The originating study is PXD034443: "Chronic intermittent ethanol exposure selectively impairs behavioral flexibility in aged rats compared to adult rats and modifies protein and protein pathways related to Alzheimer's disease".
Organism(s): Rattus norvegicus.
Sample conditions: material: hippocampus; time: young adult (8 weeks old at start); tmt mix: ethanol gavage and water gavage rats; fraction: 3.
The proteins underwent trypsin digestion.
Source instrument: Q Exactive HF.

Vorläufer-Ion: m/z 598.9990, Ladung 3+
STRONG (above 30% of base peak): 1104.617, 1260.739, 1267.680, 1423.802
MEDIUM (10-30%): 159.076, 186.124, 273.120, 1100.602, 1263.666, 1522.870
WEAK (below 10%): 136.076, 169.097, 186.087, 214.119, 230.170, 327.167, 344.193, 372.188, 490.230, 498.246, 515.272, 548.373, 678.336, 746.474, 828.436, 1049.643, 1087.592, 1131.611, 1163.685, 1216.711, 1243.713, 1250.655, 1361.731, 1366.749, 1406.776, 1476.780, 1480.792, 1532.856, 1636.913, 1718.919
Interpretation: SANVYPNFRPTPK[+304.2071]
Estimated confidence: 99%
Elemental formula: C76[13C]7H128N20[15N]2O22
Calculated mass: 1793.9749 Da
Precursor mass error: +0.1 ppm
Share of listed intensity explained: 66%
Bonds covered: 8 of 12
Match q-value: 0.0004
Measured neutral mass: 1793.975 Da
Order not fixed by the main ion series: S1-A2, F8-R9, P10-T11, P12-K13
What each peak is:
m/z 1260.74: y8
m/z 1423.80: y9
m/z 273.12: b3
m/z 1522.87: y10
m/z 186.12: int(NV-CO)
m/z 159.08: b2
m/z 1636.91: y11
m/z 746.47: y4
m/z 548.37: y2
m/z 344.19: a4
m/z 372.19: b4
m/z 136.08: imm(Y)
m/z 1163.69: y7
m/z 214.12: int(NV)
m/z 1243.71: y8-NH3
m/z 1406.78: y9-NH3
m/z 515.27: int(PNFR)
m/z 186.09: int(AN)
m/z 1049.64: y6